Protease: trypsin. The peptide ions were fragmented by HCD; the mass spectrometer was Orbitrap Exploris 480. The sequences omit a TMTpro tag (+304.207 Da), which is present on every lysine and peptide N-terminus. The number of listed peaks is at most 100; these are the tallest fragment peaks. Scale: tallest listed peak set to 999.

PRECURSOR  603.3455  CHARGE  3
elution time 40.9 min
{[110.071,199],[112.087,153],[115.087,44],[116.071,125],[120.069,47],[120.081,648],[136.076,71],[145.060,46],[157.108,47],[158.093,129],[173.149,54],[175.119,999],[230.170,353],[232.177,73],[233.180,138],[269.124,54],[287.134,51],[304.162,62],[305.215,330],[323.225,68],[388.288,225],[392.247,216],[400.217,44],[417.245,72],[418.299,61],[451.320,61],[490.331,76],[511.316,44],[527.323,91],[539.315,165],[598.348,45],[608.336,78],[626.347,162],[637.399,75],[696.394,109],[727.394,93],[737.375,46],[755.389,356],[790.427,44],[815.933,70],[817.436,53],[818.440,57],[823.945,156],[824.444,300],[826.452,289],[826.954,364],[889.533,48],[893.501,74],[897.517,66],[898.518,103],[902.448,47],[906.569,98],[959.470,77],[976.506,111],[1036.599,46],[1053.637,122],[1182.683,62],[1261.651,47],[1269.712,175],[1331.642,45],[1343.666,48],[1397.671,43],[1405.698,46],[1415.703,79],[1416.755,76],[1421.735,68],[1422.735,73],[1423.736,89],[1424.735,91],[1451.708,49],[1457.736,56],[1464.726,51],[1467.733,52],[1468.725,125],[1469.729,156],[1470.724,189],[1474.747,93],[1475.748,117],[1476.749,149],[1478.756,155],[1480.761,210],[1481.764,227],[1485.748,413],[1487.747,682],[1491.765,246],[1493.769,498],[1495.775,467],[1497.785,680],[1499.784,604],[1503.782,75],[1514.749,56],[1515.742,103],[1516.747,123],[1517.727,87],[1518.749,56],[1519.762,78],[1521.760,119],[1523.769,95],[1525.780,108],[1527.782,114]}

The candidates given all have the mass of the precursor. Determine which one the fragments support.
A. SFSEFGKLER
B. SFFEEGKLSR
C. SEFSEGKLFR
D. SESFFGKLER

(A)

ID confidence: 99%
Ion assignments: imm R-NH3 at 112.087 | imm F at 120.081 | y1-H2O at 157.108 | y1-NH3 at 158.093 | y1 at 175.119 | y2-NH3 at 287.134 | y2 at 304.162 | tag ion at 305.215 | b1 at 392.247 | y3-NH3 at 400.217 | y3 at 417.245 | a2 at 511.316 | y6^2 at 527.323 | b2 at 539.315 | a3 at 598.348 | b3-H2O at 608.336 | b3 at 626.347 | internal FGK at 637.399 | b7^2 at 696.394 | a4 at 727.394 | b4-H2O at 737.375 | b4 at 755.389 | y5 at 906.569 | b6 at 959.470 | y6 at 1053.637 | y7 at 1182.683 | y8 at 1269.712